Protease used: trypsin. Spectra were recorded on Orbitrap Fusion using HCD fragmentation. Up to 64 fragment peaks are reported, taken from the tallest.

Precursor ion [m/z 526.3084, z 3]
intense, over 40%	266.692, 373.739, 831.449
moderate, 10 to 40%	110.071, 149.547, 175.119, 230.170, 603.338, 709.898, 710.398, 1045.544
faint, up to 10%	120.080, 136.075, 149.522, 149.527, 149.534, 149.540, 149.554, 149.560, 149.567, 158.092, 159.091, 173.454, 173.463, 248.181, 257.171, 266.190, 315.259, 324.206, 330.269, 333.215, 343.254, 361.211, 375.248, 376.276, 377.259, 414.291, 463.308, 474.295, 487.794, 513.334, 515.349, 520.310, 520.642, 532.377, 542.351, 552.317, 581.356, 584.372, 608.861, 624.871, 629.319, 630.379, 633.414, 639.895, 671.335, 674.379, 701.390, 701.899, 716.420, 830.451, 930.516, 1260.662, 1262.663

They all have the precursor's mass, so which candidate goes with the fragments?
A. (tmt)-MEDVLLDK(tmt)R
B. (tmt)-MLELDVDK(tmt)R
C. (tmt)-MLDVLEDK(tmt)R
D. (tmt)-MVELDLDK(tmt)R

Candidate B.

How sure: 0.99
Peak identities: 158.092 [y1-NH3] | 175.119 [y1] | 230.170 [whole tag] | 266.692 [y2++] | 324.206 [y3++] | 333.215 [a1] | 361.211 [b1] | 373.739 [y4++] | 474.295 [b2] | 487.794 [y6++] | 515.349 [y2-NH3] | 520.310 [prec-H2O+++] | 520.642 [prec-H2O+++ isotope] | 532.377 [y2] | 552.317 [y7++] | 603.338 [b3] | 608.861 [y8++] | 630.379 [y3-NH3] | 701.899 [b8++] | 716.420 [b4] | 831.449 [b5] | 930.516 [b6] | 1045.544 [b7]